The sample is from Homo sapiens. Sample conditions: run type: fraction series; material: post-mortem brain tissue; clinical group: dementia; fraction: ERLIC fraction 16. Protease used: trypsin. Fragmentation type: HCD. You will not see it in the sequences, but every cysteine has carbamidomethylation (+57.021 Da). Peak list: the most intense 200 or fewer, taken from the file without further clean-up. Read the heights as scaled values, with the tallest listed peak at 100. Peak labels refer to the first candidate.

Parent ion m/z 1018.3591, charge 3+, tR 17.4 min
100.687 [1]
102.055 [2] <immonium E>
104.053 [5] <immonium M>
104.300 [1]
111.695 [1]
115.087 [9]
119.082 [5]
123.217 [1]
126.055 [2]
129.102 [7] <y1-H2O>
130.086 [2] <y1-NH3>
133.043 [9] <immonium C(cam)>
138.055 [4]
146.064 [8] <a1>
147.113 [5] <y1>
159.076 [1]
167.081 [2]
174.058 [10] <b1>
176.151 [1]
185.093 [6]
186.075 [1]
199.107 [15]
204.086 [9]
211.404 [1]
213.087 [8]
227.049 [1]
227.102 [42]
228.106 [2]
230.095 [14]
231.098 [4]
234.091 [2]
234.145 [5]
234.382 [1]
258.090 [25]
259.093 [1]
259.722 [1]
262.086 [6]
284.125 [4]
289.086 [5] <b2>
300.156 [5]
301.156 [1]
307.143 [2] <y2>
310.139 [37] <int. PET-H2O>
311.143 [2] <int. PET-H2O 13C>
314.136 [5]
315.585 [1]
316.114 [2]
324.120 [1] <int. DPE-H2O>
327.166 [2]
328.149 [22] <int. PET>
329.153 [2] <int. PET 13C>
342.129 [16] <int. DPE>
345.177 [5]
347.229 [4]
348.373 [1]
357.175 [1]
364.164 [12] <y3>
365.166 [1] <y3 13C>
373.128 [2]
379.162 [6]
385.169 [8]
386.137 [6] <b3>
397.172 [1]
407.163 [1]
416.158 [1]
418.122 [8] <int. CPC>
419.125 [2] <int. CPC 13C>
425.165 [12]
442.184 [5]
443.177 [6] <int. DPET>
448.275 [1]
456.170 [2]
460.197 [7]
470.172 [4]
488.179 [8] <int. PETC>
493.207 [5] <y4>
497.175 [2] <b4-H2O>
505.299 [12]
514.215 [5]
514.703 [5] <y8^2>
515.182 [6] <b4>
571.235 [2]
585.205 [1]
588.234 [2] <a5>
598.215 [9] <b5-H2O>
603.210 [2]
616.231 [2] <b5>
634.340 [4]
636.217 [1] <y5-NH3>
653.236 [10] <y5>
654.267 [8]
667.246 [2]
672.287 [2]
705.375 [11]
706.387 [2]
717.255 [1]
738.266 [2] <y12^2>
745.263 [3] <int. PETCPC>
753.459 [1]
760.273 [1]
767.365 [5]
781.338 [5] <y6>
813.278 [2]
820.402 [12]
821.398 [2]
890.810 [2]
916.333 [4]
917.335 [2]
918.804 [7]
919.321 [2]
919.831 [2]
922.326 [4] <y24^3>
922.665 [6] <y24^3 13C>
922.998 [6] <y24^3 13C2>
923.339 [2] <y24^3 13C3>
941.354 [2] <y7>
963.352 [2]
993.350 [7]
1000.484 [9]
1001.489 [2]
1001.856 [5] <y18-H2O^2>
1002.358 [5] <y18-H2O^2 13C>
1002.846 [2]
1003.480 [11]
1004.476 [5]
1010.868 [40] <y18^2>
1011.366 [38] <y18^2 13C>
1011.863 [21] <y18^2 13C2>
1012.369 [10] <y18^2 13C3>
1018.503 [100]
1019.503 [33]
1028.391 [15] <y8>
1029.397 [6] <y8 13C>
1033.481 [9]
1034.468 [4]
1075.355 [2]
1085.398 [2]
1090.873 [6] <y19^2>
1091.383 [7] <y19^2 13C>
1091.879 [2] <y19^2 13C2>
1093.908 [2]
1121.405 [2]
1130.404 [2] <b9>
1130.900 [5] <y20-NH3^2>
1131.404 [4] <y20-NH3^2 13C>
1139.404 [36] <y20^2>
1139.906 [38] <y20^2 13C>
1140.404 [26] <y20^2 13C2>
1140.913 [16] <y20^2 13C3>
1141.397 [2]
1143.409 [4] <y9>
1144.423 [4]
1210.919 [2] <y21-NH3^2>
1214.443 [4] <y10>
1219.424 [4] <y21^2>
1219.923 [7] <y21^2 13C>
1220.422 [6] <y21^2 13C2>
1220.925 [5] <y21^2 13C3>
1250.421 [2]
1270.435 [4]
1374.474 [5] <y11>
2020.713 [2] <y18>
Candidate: [Acetyl]-MDPETCPCPSGGSCTCADSCKCEGCK
Conf.: 99%
Modified residues: acetylation on the N-terminus
Elemental formula: C113H181N35O48S8
Theoretical neutral mass: 3052.0564 Da
Error: -0.3 ppm
Intensity explained: 51%
Source protein: Metallothionein-3 (MT3, P25713)
Taxon: Homo sapiens
Neutral mass: 3052.055 Da
Order not shown by the fragments: S10-C14